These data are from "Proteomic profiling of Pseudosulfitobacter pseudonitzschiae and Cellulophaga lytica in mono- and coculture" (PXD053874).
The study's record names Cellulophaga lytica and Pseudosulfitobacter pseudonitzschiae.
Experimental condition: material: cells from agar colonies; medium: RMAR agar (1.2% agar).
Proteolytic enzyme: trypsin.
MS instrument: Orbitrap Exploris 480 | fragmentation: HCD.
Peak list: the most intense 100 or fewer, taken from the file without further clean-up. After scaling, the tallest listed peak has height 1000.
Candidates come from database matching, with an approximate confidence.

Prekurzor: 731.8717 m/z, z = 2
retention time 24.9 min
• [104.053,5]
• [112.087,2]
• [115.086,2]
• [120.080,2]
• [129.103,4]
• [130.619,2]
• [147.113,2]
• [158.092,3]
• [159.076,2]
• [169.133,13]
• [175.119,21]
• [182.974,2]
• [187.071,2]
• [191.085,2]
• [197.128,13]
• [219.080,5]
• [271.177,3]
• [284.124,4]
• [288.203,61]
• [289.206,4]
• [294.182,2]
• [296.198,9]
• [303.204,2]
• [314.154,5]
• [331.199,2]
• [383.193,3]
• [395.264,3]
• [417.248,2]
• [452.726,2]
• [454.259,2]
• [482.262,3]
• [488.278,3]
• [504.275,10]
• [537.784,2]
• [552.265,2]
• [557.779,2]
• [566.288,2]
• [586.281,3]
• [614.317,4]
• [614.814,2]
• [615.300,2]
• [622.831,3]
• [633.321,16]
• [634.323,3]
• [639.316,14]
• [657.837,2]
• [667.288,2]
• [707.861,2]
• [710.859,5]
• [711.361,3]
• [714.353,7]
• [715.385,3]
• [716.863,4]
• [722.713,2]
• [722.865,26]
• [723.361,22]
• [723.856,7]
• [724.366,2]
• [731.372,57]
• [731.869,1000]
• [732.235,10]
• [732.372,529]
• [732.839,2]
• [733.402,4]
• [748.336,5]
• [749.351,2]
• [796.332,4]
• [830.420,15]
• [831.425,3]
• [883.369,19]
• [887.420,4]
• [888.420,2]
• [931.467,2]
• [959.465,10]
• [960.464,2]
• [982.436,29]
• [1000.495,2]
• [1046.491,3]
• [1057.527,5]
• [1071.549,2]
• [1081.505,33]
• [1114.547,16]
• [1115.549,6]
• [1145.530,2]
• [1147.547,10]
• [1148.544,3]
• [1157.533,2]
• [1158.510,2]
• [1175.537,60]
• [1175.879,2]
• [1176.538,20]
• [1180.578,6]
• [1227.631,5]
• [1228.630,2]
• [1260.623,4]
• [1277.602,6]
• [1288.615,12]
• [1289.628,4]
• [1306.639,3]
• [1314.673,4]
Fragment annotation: 175.12 [y1 +R], 288.20 [y2 +I], 417.25 [y3 +E], 504.28 [y4 +S], 633.32 [y5 +E], 748.34 [y6 +D], 452.73 [y7(2+) +R], 537.78 [y9(2+) +GL], 566.29 [y10(2+) +G], 622.83 [y11(2+) +L], 219.08 [b2 +MS], 715.39 [b7], 830.42 [b8 +D], 959.47 [b9 +E], 1046.49 [b10 +S], 1175.54 [b11 +E], 1288.62 [b12 +I], 158.09 [y1-NH3], 271.18 [y2-NH3], 615.30 [y5-H2O], 887.42 [y7-NH3], 1000.50 [y8-NH3], 1057.53 [y9-NH3], 1114.55 [y10-NH3], 557.78 [y10-NH3(2+)], 1227.63 [y11-NH3], 614.32 [y11-NH3(2+)], 1314.67 [y12-NH3], 657.84 [y12-NH3(2+)], 314.15 [b3-H2O], 1157.53 [b11-H2O], 1158.51 [b11-NH3], 191.09 [a2], 931.47 [a9], 1147.55 [a11], 1260.62 [a12], 722.87 [precursor-H2O(2+)], 731.87 [precursor(2+)], 104.05 [Imm-M], 112.09 [Imm-R-NH3], 289.21 [y2 13C], 614.81 [y11-NH3(2+) 13C], 634.32 [y5 13C], 723.36 [precursor-H2O(2+) 13C], 723.86 [precursor-H2O(2+) 13C2], 732.37 [precursor(2+) 13C], 831.43 [b8 13C], 888.42 [y7-NH3 13C], 960.46 [b9 13C], 1115.55 [y10-NH3 13C], 1148.54 [a11 13C], 1176.54 [b11 13C], 1228.63 [y11-NH3 13C], 1289.63 [b12 13C]
Putative peptide: MSLGGLRDESEIR (near certain)
Mods: none | Monoisotopic mass: 1461.7246 Da | Share of listed intensity explained: 87% | Cleavages seen: 10 of 12 | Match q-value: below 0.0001 | Species: Cellulophaga lytica | Observed mass: 1461.729 Da | Order taken from the database: M1-S2, G5-L6
Likely co-fragmented peptide: GEPVVVSEDEEFK [z=2] - 147.11 [y1], 187.07 [b2], 284.12 [b3], 294.18 [y2], 383.19 [b4], 482.26 [b5], 552.27 [y4], 796.33 [y6], 883.37 [y7], 982.44 [y8], 1081.51 [y9], 1180.58 [y10]